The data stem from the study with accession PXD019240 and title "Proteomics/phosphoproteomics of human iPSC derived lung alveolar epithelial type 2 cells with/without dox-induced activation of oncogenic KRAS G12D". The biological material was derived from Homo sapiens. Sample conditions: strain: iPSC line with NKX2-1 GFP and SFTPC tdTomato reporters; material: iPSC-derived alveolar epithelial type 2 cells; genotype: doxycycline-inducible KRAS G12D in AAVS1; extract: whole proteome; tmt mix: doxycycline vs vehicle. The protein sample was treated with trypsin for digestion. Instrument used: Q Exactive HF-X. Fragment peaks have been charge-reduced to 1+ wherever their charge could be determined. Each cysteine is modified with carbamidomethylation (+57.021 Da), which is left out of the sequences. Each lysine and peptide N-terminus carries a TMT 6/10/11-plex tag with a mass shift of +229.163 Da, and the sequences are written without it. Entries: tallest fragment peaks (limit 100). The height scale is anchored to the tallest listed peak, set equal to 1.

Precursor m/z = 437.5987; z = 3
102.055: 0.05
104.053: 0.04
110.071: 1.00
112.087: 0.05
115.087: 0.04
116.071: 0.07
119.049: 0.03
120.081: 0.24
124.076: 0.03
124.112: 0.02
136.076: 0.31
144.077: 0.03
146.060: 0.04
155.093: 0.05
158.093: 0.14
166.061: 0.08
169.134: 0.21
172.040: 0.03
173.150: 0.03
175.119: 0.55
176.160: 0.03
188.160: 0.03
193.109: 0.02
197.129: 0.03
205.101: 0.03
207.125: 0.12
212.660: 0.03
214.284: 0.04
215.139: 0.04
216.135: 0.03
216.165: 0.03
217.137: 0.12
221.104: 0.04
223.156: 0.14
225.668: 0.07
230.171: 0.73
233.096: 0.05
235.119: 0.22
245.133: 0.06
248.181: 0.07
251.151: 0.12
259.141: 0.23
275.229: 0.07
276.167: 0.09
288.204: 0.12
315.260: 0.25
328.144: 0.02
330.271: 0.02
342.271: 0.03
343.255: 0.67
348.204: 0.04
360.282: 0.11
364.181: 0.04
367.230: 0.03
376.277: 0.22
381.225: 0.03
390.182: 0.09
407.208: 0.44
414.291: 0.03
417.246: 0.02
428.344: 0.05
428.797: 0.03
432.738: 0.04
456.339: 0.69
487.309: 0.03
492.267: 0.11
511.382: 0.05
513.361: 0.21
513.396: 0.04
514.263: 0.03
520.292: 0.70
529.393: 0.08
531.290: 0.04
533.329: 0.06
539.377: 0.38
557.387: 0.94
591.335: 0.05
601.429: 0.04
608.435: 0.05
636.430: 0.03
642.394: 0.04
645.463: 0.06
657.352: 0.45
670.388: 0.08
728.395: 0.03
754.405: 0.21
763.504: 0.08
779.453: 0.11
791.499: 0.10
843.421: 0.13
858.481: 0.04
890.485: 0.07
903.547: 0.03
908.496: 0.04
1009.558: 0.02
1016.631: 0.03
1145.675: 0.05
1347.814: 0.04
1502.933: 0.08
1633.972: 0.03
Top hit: ILTPHIMTR, probability 0.99
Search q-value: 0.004
Organism: Homo sapiens
Precursor neutral mass: 1309.774 Da
Termini: one end was not made by the enzyme
Matched peaks:
imm. M: 104.05
imm. H: 110.07
imm. R-NH3: 112.09
y1-NH3+: 158.09
y1+: 175.12
internal LT-H2O: 197.13
internal MT-CO: 205.10
internal PH-CO: 207.13
internal LT: 215.14
internal IM-CO: 217.14
internal HI-CO: 223.16
tag ion: 230.17
internal MT: 233.10
internal PH: 235.12
internal IM: 245.13
internal HI: 251.15
y2-NH3+: 259.14
y2+: 276.17
a1+: 315.26
b1+: 343.26
internal PHI: 348.20
y3-NH3+: 390.18
y3+: 407.21
a2+: 428.34
b2+: 456.34
y4+: 520.29
a3+: 529.39
b3-H2O+: 539.38
b3+: 557.39
b4-H2O+: 636.43
y5+: 657.35
y6+: 754.41
a5+: 763.50
b5+: 791.50